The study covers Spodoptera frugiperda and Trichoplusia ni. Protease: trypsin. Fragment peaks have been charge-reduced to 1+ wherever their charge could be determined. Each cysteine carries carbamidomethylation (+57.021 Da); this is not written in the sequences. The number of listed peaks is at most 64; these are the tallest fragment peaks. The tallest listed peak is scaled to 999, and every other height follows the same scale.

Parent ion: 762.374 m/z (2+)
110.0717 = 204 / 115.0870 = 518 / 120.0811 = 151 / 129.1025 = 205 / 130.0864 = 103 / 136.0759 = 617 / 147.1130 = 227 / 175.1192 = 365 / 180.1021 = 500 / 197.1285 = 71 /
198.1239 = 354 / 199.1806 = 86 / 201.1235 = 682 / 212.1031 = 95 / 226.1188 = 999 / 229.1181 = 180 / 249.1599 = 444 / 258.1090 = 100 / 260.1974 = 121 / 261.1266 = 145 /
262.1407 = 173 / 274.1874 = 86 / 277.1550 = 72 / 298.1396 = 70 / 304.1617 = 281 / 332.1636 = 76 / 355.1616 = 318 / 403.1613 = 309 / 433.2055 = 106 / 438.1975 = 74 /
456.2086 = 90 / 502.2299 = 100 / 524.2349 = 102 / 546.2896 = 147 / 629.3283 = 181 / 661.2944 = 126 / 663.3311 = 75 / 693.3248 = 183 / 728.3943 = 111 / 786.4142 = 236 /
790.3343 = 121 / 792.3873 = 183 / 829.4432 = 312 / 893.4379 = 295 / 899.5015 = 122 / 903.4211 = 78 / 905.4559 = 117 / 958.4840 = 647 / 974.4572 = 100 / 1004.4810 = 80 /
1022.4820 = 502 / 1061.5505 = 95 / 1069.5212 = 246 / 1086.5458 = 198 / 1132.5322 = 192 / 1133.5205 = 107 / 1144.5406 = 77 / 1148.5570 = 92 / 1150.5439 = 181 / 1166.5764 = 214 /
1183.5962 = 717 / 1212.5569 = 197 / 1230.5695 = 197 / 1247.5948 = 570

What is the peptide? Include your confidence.
#1 LYPQETVM[Oxidation]LEER - confident, 99%

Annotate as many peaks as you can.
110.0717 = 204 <?> / 115.0870 = 518 <?> / 120.0811 = 151 <?> / 129.1025 = 205 <?> / 130.0864 = 103 <?> / 136.0759 = 617 <Imm-Y> / 147.1130 = 227 <?> / 175.1192 = 365 <y1> / 180.1021 = 500 <?> / 197.1285 = 71 <?> /
198.1239 = 354 <?> / 199.1806 = 86 <?> / 201.1235 = 682 <?> / 212.1031 = 95 <?> / 226.1188 = 999 <?> / 229.1181 = 180 <?> / 249.1599 = 444 <a2> / 258.1090 = 100 <?> / 260.1974 = 121 <?> / 261.1266 = 145 <?> /
262.1407 = 173 <?> / 274.1874 = 86 <?> / 277.1550 = 72 <b2> / 298.1396 = 70 <?> / 304.1617 = 281 <y2> / 332.1636 = 76 <?> / 355.1616 = 318 <internal PQE> / 403.1613 = 309 <?> / 433.2055 = 106 <y3> / 438.1975 = 74 <?> /
456.2086 = 90 <internal PQET> / 502.2299 = 100 <?> / 524.2349 = 102 <?> / 546.2896 = 147 <y4> / 629.3283 = 181 <y5-CH4SO> / 661.2944 = 126 <?> / 663.3311 = 75 <?> / 693.3248 = 183 <y5> / 728.3943 = 111 <y6-CH4SO> / 786.4142 = 236 <?> /
790.3343 = 121 <?> / 792.3873 = 183 <y6> / 829.4432 = 312 <y7-CH4SO> / 893.4379 = 295 <y7> / 899.5015 = 122 <?> / 903.4211 = 78 <?> / 905.4559 = 117 <?> / 958.4840 = 647 <y8-CH4SO> / 974.4572 = 100 <?> / 1004.4810 = 80 <y8-H2O> /
1022.4820 = 502 <y8> / 1061.5505 = 95 <?> / 1069.5212 = 246 <?> / 1086.5458 = 198 <y9-CH4SO> / 1132.5322 = 192 <y9-H2O> / 1133.5205 = 107 <y9-NH3> / 1144.5406 = 77 <?> / 1148.5570 = 92 <?> / 1150.5439 = 181 <y9> / 1166.5764 = 214 <?> /
1183.5962 = 717 <y10-CH4SO> / 1212.5569 = 197 <?> / 1230.5695 = 197 <y10-NH3> / 1247.5948 = 570 <y10>

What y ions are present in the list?
y1, y2, y3, y4, y5, y6, y7, y8, y9 and y10.

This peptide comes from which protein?
FAS-associated factor 1 isoform X1 (LOC118265774, A0A9R0DPV7, Spodoptera frugiperda), residues 634 to 645 (other genes whose proteins hold it: 2).